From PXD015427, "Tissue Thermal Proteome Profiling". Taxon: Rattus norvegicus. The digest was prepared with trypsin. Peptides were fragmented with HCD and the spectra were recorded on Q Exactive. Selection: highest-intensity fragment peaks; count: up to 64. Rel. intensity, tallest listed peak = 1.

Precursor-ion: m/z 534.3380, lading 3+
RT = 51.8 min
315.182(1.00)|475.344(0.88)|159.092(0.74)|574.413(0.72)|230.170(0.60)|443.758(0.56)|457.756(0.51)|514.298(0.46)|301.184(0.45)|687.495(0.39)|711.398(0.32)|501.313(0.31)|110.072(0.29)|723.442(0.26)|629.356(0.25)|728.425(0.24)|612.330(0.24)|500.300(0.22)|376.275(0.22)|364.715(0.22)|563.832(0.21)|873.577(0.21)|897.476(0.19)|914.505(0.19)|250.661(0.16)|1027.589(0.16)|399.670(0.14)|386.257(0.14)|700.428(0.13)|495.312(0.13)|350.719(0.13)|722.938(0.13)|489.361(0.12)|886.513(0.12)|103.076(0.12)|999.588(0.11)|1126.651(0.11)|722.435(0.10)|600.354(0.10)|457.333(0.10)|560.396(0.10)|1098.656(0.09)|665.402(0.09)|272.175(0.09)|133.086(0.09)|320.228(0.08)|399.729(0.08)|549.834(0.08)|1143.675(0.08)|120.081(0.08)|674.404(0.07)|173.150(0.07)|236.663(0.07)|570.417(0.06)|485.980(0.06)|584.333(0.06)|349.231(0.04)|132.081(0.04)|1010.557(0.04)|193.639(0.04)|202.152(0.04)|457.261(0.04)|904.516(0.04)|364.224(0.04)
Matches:
#1 [TMT6plex]-RNEVWLVK[TMT6plex]V [99%]
PTMs: a TMT 6/10/11-plex tag on the N-terminus and a TMT 6/10/11-plex tag on K8; Molecular formula: C69[13C]8H127N17[15N]2O17; Monoisotopic mass: 1599.9866 Da; Protein match: Heme-binding protein 1 (Hebp1, A0A9K3Y6Z3); Protein's organism: Rattus norvegicus
Assigned peaks: 475.344 = y2 | 574.413 = y3 | 687.495 = y4 | 873.577 = y5 | 193.639 = b1^2 | 250.661 = b2^2 | 629.356 = b3 | 315.182 = b3^2 | 728.425 = b4 | 364.715 = b4^2 | 914.505 = b5 | 457.756 = b5^2 | 1027.589 = b6 | 514.298 = b6^2 | 1126.651 = b7 | 563.832 = b7^2 | 457.333 = y2-H2O | 612.330 = b3-NH3 | 711.398 = b4-NH3 | 897.476 = b5-NH3 | 1010.557 = b6-NH3 | 700.428 = a4 | 886.513 = a5 | 999.588 = a6 | 1098.656 = a7 | 570.417 = internal-LVK[TMT6plex] | 159.092 = Imm-W | 230.170 = whole tag